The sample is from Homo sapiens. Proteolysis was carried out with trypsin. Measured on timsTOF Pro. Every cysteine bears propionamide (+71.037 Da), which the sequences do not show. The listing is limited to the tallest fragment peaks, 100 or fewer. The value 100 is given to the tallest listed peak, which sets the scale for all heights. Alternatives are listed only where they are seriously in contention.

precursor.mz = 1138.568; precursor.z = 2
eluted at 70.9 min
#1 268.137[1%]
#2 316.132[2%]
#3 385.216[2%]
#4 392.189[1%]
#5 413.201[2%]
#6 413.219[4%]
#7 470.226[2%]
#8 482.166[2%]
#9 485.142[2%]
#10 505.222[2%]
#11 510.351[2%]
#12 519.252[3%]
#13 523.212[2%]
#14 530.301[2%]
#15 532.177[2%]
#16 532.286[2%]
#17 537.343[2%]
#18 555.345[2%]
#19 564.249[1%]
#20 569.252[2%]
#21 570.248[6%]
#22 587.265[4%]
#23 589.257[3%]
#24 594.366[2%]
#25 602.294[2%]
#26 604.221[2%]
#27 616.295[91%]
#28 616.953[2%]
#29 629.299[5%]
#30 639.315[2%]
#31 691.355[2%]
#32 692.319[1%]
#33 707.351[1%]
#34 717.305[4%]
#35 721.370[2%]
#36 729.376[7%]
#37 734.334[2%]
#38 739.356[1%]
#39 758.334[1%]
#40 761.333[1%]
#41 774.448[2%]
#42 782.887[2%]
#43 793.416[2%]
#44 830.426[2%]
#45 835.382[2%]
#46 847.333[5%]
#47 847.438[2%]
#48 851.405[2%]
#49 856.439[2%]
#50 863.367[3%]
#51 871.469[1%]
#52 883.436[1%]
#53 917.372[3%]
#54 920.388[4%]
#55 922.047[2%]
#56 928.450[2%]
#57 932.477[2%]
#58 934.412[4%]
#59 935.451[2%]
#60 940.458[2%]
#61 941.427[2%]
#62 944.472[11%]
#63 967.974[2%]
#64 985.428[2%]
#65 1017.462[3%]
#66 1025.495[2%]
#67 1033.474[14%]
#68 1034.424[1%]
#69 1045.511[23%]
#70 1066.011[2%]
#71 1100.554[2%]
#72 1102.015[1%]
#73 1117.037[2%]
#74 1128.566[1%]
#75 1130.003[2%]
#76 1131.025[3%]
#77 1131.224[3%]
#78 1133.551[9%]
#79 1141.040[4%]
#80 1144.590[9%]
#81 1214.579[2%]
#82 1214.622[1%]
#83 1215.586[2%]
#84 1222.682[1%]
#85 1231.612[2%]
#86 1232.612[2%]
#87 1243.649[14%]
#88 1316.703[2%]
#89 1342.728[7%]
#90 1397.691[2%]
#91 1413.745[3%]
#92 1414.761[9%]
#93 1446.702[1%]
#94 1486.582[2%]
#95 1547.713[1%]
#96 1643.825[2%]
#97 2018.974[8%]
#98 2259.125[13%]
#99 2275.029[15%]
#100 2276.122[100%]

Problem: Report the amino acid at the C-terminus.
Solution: The residue is lysine (K).

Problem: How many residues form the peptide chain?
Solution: 20 residues.

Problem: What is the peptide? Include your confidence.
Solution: INNACFEAVVVTNTIPQEDK
ID confidence: confident, 99%

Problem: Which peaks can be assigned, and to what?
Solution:
mz,ion
2276.122,parent
616.295,y5
1045.511,y9
1243.649,y11
1033.474,b9
944.472,y8
1144.590,y10
1342.728,y12
729.376,y6
413.219,b4
717.305,b6-17
587.265,b5
934.412,b8
917.372,b8-17
1413.745,y13
863.367,b7
1231.612,b11
1232.612,b11 iso1
734.334,b6
967.974,y17^2
835.382,a7
1643.825,b15-17
1215.586,b11-17 iso1
569.252,b5-18
1214.579,b11-17
830.426,y7
932.477,y16^2
1446.702,b13

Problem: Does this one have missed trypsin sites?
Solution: The peptide contains none.

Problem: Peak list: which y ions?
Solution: y5, y6, y7, y8, y9, y10, y11, y12, y13, y16 and y17.

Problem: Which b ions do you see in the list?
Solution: b4, b5, b6, b7, b8, b9, b11 and b13.

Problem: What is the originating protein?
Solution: Ribose-phosphate pyrophosphokinase 1 (PRPS1, P60891), residues 261 to 280.